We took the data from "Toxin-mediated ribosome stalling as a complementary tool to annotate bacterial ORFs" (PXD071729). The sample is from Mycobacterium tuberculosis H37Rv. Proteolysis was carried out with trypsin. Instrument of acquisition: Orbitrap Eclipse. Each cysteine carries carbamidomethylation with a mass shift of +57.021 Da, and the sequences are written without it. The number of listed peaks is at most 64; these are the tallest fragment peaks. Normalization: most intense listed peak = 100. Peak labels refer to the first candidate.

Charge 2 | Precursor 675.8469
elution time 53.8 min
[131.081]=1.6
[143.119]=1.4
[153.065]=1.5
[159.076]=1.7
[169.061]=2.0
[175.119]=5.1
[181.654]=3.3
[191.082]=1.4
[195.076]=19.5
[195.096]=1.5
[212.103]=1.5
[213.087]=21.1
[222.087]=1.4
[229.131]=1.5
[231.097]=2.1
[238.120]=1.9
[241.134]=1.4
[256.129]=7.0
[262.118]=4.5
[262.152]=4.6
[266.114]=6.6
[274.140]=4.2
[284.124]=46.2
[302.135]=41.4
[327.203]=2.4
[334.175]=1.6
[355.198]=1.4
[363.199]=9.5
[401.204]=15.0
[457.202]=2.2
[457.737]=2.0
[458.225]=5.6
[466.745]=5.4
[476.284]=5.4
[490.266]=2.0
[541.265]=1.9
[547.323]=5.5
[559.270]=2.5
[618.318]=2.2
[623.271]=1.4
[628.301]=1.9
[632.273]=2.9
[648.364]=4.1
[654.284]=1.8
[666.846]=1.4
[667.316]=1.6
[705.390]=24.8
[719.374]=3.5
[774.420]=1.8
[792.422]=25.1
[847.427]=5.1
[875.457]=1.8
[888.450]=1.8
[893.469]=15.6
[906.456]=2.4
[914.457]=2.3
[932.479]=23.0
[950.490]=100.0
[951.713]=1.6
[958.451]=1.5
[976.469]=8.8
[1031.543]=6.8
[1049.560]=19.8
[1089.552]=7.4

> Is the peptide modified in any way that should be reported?
Yes, it is modified: acetylation on the N-terminus.

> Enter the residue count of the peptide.
The peptide has 14 residues.

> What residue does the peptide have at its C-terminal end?
Residue: arginine (R).

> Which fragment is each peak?
175.119 -> y1, 262.152 -> y2, 363.199 -> y3, 476.284 -> y4, 547.323 -> y5, 648.364 -> y6, 705.390 -> y7, 792.422 -> y8, 893.469 -> y9, 950.490 -> y10, 1049.560 -> y11, 231.097 -> b2, 302.135 -> b3, 401.204 -> b4, 458.225 -> b5, 559.270 -> b6, 1089.552 -> b12, 875.457 -> y9-H2O, 932.479 -> y10-H2O, 466.745 -> y10-H2O++, 1031.543 -> y11-H2O, 213.087 -> b2-H2O, 284.124 -> b3-H2O, 541.265 -> b6-H2O, 274.140 -> a3, 666.846 -> precursor-H2O++, 131.081 -> internal SA-CO, 159.076 -> internal SA

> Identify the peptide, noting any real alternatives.
[+42.0106]-TSAVGTSGTAITSR (confidence 0.99)

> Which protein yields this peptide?
Probable cytochrome c oxidase subunit 3 (ctaE, P9WP67), residues 2 to 15.